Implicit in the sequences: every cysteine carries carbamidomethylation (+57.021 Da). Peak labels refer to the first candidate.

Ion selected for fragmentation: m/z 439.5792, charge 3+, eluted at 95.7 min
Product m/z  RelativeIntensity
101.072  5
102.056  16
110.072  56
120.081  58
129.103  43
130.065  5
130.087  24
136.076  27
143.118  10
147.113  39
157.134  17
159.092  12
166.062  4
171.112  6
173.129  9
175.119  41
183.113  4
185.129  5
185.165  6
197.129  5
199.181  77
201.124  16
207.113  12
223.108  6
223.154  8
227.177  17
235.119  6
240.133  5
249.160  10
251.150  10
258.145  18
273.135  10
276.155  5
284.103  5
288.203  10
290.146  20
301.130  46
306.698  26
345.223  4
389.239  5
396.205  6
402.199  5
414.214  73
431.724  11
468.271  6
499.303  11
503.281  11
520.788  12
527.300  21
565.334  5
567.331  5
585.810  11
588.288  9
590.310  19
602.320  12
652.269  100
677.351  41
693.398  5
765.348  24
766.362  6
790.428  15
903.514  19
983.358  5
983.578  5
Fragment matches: 147.113 (y1), 276.155 (y2), 389.239 (y3), 503.281 (y4), 590.310 (y5), 677.351 (y6), 790.428 (y7), 903.514 (y8), 520.788 (y9^2), 602.320 (y10^2), 414.214 (b3), 527.300 (b4), 585.810 (b10^2), 129.103 (y1-H2O), 130.087 (y1-NH3), 258.145 (y2-H2O), 396.205 (b3-H2O), 249.160 (a2), 499.303 (a4), 402.199 (int. ISSN), 102.056 (E immonium), 110.072 (H immonium), 136.076 (Y immonium)
Call: LYHIISSNLEK (prob. 0.99)
Theoretical neutral mass: 1315.7136 Da
Precursor error: +1.6 ppm
Protein: Proteasome activator complex subunit 2 (PSME2, Q9UL46)
Species: Homo sapiens

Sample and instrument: Sample: Homo sapiens. Recorded for this sample: method: Q Exactive, LC-MS/MS. Acquired with HCD fragmentation.